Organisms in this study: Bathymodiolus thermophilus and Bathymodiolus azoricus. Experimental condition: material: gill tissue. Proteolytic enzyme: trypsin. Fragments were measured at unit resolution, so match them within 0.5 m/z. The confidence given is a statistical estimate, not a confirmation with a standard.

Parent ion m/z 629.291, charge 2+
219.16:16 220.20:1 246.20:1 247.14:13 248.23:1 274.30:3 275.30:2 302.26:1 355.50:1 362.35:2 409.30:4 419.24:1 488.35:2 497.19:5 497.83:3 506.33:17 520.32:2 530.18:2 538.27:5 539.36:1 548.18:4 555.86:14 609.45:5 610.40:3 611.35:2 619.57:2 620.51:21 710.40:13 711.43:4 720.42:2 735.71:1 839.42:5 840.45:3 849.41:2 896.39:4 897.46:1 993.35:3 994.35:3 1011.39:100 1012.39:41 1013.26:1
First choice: FVN[Deamidated]GETAEYAR (very strong)
Monoisotopic mass: 1256.5673 Da
Share of listed intensity explained: 78%
Bonds covered: 9 of 10
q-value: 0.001
What each peak is:
a2 219.16
y2 246.20
b2 247.14
y3 409.30
b4 419.24
y9-H2O 2+ 497.19
y9 2+ 506.33
b5-H2O 530.18
y4 538.27
y4 isotope 539.36
b5 548.18
y10 2+ 555.86
y5 609.45
precursor-H2O 2+ 620.51
y6 710.40
y6 isotope 711.43
b7 720.42
y7 839.42
y7 isotope 840.45
b8 849.41
y8 896.39
y8 isotope 897.46
y9-H2O 993.35
y9 1011.39